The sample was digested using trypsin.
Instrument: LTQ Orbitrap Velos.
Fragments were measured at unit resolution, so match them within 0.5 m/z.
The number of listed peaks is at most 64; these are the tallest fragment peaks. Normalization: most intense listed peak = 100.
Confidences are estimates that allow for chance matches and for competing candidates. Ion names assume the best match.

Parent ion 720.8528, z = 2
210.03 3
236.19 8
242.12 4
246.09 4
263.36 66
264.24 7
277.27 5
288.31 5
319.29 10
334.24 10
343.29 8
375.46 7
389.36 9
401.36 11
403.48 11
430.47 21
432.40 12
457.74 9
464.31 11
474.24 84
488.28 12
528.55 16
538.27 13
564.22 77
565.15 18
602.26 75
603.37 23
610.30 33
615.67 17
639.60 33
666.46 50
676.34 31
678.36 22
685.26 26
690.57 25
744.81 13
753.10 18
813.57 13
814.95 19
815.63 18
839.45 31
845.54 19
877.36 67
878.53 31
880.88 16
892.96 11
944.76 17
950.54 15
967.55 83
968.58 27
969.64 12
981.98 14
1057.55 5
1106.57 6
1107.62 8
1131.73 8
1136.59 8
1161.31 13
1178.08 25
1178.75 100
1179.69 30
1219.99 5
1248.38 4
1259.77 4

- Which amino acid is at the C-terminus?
  F (phenylalanine).

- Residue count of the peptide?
  A total of 12 residues.

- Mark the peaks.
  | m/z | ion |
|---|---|
| 1178.75 | b10 |
| 474.24 | y4 |
| 967.55 | b8 |
| 564.22 | b5 |
| 602.26 | y5 |
| 877.36 | y7 |
| 263.36 | y2 |
| 878.53 | y7+i |
| 839.45 | b7 |
| 1179.69 | b10+i |
| 968.58 | b8+i |
| 603.37 | y5+i |
| 565.15 | b5+i |
| 950.54 | b8-NH3 |
| 334.24 | b3 |
| 1107.62 | y9 |
| 277.27 | b2 |
| 246.09 | y2-NH3 |
| 1259.77 | y11-H2O |

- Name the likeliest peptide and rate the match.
  YIGMVFQQPNPF [almost certain, 99%]

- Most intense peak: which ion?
  m/z 1178.75 = b10; the first 10 residues (YIGMVFQQPN), charge 1+.

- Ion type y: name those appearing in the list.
  y2, y4, y5, y7 and y9.

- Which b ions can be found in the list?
  b2, b3, b5, b7, b8 and b10.